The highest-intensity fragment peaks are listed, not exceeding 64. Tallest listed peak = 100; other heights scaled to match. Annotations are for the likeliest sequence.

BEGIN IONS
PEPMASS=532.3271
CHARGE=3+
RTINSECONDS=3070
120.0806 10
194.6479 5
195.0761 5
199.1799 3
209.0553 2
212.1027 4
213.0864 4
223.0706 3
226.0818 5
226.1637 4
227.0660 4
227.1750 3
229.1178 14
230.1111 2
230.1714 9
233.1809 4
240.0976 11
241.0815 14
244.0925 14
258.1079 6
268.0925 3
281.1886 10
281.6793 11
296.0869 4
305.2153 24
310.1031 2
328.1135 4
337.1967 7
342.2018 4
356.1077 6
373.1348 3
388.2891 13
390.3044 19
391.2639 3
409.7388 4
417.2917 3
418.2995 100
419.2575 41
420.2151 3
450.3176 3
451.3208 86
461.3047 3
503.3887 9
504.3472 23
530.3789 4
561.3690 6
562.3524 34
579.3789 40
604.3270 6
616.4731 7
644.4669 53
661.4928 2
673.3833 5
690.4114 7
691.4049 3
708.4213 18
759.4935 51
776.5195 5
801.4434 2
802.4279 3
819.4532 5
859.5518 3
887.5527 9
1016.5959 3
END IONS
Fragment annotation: 451.3208: y(1), 226.1637: y(1)(2+), 579.3789: y(2), 708.4213: y(3), 418.2995: b(1), 644.4669: b(3), 759.4935: b(4), 887.5527: b(5), 1016.5959: b(6), 561.3690: y(2)-H2O, 562.3524: y(2)-NH3, 281.6793: y(2)-NH3(2+), 690.4114: y(3)-H2O, 819.4532: y(4)-NH3, 409.7388: y(4)-H2O(2+), 390.3044: a(1), 503.3887: a(2), 616.4731: a(3), 859.5518: a(5), 199.1799: internal-LL-CO, 227.1750: internal-LL, 229.1178: internal-LD, 240.0976: internal-QE-H2O, 244.0925: internal-DQ, 258.1079: internal-QE, 342.2018: internal-LLD, 373.1348: internal-DQE, 305.2153: intact tag
Proposed sequence: (+304.21)-LLLDQEQK(+304.21) (almost certain, 99%)
Mods: a TMTpro tag on the N-terminus and a TMTpro tag on K8 | Bond coverage: 6 of 7 | From protein: DnaJ homolog subfamily C member 8 (DNAJC8, O75937) | Taxon: Homo sapiens

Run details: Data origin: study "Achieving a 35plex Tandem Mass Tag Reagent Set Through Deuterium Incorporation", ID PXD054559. The biological material was derived from Homo sapiens. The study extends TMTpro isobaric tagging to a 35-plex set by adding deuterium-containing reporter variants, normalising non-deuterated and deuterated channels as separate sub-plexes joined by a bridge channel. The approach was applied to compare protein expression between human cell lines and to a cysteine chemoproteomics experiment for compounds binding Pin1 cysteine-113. Conditions of this sample: material: cells. Protease used: trypsin. Fragmented using HCD.